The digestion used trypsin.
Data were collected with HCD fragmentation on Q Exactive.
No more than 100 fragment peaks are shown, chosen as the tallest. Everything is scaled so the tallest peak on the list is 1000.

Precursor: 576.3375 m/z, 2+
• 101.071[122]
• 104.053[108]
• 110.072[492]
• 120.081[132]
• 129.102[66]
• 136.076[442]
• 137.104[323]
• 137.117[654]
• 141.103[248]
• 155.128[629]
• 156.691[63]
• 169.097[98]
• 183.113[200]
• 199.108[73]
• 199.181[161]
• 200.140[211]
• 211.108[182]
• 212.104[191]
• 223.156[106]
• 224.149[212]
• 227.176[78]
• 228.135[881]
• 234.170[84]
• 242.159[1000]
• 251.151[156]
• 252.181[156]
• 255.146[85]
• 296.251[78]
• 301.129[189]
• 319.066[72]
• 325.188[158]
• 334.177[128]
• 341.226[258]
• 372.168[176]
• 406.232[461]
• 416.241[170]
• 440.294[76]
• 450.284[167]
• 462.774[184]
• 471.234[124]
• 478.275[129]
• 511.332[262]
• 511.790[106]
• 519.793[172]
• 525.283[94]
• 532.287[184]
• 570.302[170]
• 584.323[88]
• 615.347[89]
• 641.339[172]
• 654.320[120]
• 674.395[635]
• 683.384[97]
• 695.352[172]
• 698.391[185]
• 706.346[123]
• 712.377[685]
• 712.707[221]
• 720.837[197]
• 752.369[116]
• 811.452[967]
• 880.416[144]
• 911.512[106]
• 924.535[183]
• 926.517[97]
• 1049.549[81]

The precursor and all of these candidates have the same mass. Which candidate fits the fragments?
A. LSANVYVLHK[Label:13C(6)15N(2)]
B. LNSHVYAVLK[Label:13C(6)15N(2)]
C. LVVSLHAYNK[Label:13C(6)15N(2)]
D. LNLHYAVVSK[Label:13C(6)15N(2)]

The peptide is LNLHYAVVSK[Label:13C(6)15N(2)] (D). Matched b and y fragment ions: 2 for A, 5 for B, 2 for C and 15 for D.

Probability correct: 99%
Interpreted peaks: 110.072 [H immonium], 136.076 [Y immonium], 137.117 [y(1)-H2O], 155.128 [y(1)], 200.140 [a(2)], 211.108 [b(2)-NH3], 223.156 [LH-CO internal], 224.149 [y(2)-H2O], 228.135 [b(2)], 242.159 [y(2)], 251.151 [LH internal], 301.129 [HY internal], 334.177 [YAV internal], 341.226 [y(3)], 372.168 [HYA internal], 406.232 [b(7)++], 440.294 [y(4)], 450.284 [a(4)], 462.774 [y(8)++], 471.234 [HYAV internal], 478.275 [b(4)], 511.332 [y(5)], 519.793 [y(9)++], 641.339 [b(5)], 674.395 [y(6)], 695.352 [b(6)-NH3], 712.377 [b(6)], 811.452 [b(7)], 924.535 [y(8)]